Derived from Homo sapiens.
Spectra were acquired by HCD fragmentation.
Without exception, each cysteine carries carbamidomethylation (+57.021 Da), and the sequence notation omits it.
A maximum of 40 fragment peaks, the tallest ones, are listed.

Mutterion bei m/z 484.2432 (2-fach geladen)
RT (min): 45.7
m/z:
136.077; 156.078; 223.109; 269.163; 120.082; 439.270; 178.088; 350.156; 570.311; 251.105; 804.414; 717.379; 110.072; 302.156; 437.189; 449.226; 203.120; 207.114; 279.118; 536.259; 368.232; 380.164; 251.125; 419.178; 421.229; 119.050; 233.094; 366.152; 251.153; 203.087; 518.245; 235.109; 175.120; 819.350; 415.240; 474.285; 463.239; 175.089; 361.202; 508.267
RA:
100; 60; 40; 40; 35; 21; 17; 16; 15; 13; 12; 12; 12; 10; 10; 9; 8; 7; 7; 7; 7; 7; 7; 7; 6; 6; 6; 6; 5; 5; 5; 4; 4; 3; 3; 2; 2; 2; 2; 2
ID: YSFMAVIH
Estimated probability: 0.99
Formula: C46H66N10O11S | Mass error: +8.8 ppm | Matched intensity: 86% | Bonds covered: 7 of 7 | Protein's organism: Homo sapiens | Measured neutral mass: 966.472 Da | Residues whose order the peaks leave open: none
Matched peaks:
- 110.072: immonium H
- 120.082: immonium F
- 136.077: immonium Y
- 156.078: y(1)
- 203.087: internal MA
- 207.114: internal SF-CO
- 223.109: a(2)
- 233.094: b(2)-H2O
- 235.109: internal SF
- 251.105: b(2)
- 251.125: internal FM-CO
- 251.153: y(2)-H2O
- 269.163: y(2)
- 279.118: internal FM
- 302.156: internal MAV
- 350.156: internal FMA
- 366.152: internal SFM
- 368.232: y(3)
- 380.164: b(3)-H2O
- 415.240: internal MAVI
- 437.189: internal SFMA
- 439.270: y(4)
- 449.226: internal FMAV
- 570.311: y(5)
- 717.379: y(6)
- 804.414: y(7)